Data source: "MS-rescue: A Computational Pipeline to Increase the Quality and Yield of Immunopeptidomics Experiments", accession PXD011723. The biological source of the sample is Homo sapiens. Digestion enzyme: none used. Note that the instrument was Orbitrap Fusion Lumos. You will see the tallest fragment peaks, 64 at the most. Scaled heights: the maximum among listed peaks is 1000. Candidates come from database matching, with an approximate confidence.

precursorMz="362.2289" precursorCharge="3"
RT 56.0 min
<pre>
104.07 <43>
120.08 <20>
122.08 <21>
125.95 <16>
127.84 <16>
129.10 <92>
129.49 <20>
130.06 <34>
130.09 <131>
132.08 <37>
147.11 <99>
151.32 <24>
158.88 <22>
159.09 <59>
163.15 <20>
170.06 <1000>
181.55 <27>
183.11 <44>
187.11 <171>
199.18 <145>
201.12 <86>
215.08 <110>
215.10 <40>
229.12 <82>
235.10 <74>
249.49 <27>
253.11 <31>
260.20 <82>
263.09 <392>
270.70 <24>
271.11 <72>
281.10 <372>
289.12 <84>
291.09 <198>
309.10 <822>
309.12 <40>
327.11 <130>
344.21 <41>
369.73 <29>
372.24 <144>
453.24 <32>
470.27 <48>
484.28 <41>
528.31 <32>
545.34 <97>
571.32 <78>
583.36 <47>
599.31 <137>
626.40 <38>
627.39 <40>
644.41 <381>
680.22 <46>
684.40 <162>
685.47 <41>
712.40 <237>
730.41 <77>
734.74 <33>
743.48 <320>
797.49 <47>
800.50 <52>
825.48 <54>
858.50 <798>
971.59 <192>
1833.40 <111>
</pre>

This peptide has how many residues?
Length: 9 residues.

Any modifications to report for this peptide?
No modification to report.

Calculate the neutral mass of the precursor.
Evaluating 3 × (m/z − 1.00728) gives 1083.665 Da.

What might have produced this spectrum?
ILDVVRELK
Certainty: very strong, 99%
Competing matches: none found

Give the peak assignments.
ion	m/z
y1-H2O	129.10
y1-NH3	130.09
y1	147.11
a2	199.18
y2	260.20
y6++	372.24
DVVR internal	470.27
VVRE internal	484.28
y4-NH3	528.31
y4	545.34
y5-H2O	626.40
y5	644.41
y6	743.48
a7	797.49
b7	825.48
y7	858.50
y8	971.59

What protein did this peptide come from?
Protein zyg-11 homolog B (ZYG11B, Q9C0D3), residues 229 to 237.

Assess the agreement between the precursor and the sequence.
Calculation gives m/z 362.2290, hence an error of -0.3 ppm.

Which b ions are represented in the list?
b7.